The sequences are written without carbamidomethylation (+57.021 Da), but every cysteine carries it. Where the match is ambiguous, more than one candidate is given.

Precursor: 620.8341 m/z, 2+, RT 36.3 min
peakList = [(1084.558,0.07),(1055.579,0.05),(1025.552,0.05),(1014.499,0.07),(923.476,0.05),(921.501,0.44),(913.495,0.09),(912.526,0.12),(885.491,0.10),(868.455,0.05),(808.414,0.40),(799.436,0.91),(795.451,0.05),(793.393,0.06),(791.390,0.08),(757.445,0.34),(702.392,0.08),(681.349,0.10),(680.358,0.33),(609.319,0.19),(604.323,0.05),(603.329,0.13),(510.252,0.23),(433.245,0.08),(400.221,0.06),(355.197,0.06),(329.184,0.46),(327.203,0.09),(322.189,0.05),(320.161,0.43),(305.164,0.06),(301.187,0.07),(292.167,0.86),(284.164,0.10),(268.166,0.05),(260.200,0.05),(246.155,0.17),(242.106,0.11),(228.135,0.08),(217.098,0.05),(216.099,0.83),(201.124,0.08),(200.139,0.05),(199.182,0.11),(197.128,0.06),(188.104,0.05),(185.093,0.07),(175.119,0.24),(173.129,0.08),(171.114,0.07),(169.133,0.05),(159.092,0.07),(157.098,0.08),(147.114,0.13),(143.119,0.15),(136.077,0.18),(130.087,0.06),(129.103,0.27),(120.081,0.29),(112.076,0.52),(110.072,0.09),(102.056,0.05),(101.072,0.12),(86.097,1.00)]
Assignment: K[Formyl]YLQAVGMFR
Certainty: good
Other possibilities: [Formyl]-KYLQAVGMFR [speculative]
Modified residues: formylation on K1
Molecular formula: C57H89N15O14S
Calculated mass: 1239.6434 Da
Mass error: +8.2 ppm
Intensity explained: 49%
Organism: Homo sapiens
Residues whose order the peaks leave open: G7-M8
Peak assignments for the first candidate:
- imm L/I, 86.097
- imm Q, 101.072
- imm F, 120.081
- a1+, 129.103
- imm Y, 136.077
- internal AV-CO, 143.119
- internal VG, 157.098
- internal AV, 171.114
- y1+, 175.119
- internal AVG, 228.135
- a2+, 292.167
- y5++, 305.164
- b2+, 320.161
- y2+, 322.189
- b3+, 433.245
- y4+, 510.252
- y5+, 609.319
- y6+, 680.358
- y7-NH3+, 791.390
- y7+, 808.414
- y8+, 921.501
- y9+, 1084.558

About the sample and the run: The biological material was derived from Homo sapiens. The sample: material: kidney biopsy, formalin-fixed paraffin-embedded; clinical group: focal segmental glomerulosclerosis (children). Proteins were proteolysed with trypsin. Run on Q Exactive HF, fragmented with HCD.